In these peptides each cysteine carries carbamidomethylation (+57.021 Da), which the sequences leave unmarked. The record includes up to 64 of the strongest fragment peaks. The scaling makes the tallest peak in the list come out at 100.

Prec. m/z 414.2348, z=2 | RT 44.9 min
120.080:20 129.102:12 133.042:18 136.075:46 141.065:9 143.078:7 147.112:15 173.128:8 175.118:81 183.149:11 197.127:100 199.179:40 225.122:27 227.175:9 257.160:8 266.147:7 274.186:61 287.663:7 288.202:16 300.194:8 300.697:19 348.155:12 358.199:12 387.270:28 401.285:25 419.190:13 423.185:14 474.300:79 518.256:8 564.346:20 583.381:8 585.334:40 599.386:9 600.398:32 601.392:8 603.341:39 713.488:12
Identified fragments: 175.12 y1 | 274.19 y2 | 387.27 y3 | 474.30 y4 | 603.34 y5 | 225.12 b2 | 257.16 y2-NH3 | 585.33 y5-H2O | 423.19 b4-H2O | 197.13 a2
Match: (pyro)-QLESLVR (confidence 0.99)
Modified residues: cyclisation to pyroglutamate on the N-terminus
Elemental formula: C36H62N10O12
Precursor mass error: +0.2 ppm
Matched intensity: 54%
Bonds covered: 5 of 6
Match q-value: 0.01
Taxon: Caenorhabditis elegans
Precursor neutral mass: 826.455 Da

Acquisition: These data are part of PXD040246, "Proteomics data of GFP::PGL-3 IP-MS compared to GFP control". Sampled organism(s): Caenorhabditis elegans. Experimental condition: material: embryos; treatment: heat stress (26 °C); extract: GFP-Trap immunoprecipitation. The peptides result from digestion with trypsin. These are HCD spectra acquired on Orbitrap Exploris 480.